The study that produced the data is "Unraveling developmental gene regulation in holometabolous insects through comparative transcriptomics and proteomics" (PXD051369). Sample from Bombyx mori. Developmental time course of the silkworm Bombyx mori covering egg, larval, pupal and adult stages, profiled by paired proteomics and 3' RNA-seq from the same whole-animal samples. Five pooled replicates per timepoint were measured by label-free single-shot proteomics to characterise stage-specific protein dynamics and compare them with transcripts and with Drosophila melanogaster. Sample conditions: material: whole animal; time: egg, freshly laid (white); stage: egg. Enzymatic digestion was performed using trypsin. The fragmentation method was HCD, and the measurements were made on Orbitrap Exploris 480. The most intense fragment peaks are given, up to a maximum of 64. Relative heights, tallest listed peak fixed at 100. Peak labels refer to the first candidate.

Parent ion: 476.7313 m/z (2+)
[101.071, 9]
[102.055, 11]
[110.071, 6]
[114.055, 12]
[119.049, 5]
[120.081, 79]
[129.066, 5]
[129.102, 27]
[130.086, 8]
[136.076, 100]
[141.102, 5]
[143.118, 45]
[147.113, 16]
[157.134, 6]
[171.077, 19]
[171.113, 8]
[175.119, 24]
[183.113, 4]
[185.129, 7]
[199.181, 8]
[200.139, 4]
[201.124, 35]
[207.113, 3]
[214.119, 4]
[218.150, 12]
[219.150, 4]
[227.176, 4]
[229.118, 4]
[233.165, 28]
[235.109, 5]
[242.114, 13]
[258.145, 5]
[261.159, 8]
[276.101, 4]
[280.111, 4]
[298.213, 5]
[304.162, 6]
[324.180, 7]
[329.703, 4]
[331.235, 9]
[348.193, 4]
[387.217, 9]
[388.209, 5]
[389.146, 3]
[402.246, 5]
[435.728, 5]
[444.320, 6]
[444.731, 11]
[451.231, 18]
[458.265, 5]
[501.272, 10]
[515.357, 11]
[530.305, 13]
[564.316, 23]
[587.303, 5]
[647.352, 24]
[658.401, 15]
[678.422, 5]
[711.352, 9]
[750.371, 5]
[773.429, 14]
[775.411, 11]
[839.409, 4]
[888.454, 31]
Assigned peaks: 175.12: y1; 304.16: y2; 451.23: y3; 564.32: y4; 711.35: y5; 839.41: y7; 114.06: b1; 171.08: b2; 242.11: b3; 389.15: b4; 647.35: y5-CH4SO; 775.41: y7-CH4SO; 214.12: a3; 444.73: prec-CH4SO++; 276.10: int(GAM(+15.99)); 102.06: immonium E; 120.08: immonium F
Putative peptide: (+42.01)-AGAM(+15.99)LFER (prob. 0.99)
Formula: C41H65N11O13S | Explained intensity: 33% | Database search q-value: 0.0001 | From protein: PCI domain-containing protein (101735320, A0A8R2G7Z2) | Order not fixed by the main ion series: none